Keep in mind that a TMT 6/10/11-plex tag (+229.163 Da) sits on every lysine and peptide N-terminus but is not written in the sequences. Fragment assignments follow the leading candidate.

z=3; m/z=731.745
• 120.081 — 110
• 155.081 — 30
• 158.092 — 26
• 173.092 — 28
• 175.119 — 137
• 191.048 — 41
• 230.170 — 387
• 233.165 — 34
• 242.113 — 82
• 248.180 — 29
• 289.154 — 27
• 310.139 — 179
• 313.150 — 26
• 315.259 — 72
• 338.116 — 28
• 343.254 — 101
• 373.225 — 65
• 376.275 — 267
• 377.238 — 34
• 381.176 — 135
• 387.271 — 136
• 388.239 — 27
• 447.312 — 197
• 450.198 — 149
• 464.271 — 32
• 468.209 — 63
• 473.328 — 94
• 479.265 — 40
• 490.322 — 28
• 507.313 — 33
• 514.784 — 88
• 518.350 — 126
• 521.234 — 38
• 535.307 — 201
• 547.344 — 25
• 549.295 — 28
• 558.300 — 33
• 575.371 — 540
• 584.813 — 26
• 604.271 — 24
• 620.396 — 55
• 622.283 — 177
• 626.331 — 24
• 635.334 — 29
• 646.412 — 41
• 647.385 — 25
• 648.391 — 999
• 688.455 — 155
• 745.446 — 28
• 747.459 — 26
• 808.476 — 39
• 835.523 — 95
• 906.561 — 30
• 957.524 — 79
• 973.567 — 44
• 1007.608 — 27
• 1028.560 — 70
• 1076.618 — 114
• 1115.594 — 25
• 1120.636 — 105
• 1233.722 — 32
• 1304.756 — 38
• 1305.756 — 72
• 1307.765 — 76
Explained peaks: b4 at 648.39, y4 at 575.37, intact tag at 230.17, y1 at 376.28, b3 at 535.31, y2 at 447.31, internal-PPD at 310.14, y5 at 688.46, internal-PPDA at 381.18, y3 at 518.35, F immonium at 120.08, y6 at 835.52, b7 at 957.52, b8 at 1028.56, internal-PPDAS at 468.21, a4 at 620.40, a3 at 507.31, y7 at 906.56, internal-AT-H2O at 155.08, internal-AT at 173.09, b5 at 745.45, b2 at 388.24, y8 at 1007.61, b9 at 1115.59
Suggested sequence: ASFLPPDASATAFLGAAK [99%]
PTMs: only the fixed ones; Chemical formula: C96[13C]8H163N21[15N]2O28; Monoisotopic mass: 2192.2247 Da; Explained intensity: 63%; Backbone bonds with an ion: 15 of 17
Probable second peptide in the scan: IFGVTTLDIVR (2+), giving y1 at 175.12, y3 at 387.27, b2 at 490.32, b3 at 547.34, b4 at 646.41, b5 at 747.46, y9 at 973.57, b8 at 1076.62, y10 at 1120.64

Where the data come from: The sample was obtained from Equus caballus. Protease: trypsin. Data were collected on Q Exactive HF.